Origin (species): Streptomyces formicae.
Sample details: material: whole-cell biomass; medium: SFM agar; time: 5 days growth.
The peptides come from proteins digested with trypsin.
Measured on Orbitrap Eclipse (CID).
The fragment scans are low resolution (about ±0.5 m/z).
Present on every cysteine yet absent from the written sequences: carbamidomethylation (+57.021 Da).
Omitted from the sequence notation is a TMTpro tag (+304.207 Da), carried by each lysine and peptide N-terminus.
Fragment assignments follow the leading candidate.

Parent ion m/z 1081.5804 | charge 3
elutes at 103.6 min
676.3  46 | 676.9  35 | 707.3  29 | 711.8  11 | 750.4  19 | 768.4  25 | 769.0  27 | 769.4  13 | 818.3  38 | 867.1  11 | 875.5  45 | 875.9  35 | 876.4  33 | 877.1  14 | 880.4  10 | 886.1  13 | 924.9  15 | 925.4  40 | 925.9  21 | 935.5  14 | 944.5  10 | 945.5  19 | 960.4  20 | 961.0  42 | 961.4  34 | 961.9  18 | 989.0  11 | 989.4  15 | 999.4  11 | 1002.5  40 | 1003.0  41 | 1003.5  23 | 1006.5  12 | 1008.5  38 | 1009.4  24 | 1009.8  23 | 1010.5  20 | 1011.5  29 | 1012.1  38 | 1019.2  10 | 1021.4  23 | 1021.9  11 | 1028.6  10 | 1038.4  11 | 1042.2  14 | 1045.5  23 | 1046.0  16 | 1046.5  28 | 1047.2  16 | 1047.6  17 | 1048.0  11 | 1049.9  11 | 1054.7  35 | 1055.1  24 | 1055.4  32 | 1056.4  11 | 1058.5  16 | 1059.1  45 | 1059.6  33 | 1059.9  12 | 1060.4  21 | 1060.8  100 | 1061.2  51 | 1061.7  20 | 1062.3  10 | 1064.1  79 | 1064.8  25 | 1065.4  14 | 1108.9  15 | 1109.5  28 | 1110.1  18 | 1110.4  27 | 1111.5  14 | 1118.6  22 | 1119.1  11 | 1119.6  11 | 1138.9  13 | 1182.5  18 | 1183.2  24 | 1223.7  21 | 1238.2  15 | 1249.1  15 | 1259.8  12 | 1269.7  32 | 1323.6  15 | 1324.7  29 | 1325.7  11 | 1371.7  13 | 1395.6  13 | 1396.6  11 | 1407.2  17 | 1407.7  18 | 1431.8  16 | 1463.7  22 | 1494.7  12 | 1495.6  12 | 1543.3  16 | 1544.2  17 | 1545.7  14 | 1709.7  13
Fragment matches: 880.4 is y8 | 1008.5 is y10 +GA | 1109.5 is y11 +T | 1323.6 is y13 +TL | 707.3 is b4 | 676.3 is b7²⁺ +KPD | 711.8 is b8²⁺ +A | 768.4 is b9²⁺ +I | 818.3 is b10²⁺ +V | 875.5 is b11²⁺ +D | 925.4 is b12²⁺ +V | 961.0 is b13²⁺ +A | 1182.5 is b18²⁺ | 1009.4 is y10+i
Leading candidate: ASEDKPDAIVDVATLTGAM[Oxidation]MVALGSR - tentative, 50% / ASEDKPDAIVDVATLTGAMM[Oxidation]VALGSR - tentative, 50%
From protein: Probable cytosol aminopeptidase (pepA, A0A291Q6F0); Residues: 373-398; Species: Streptomyces formicae; Neutral mass: 3241.719 Da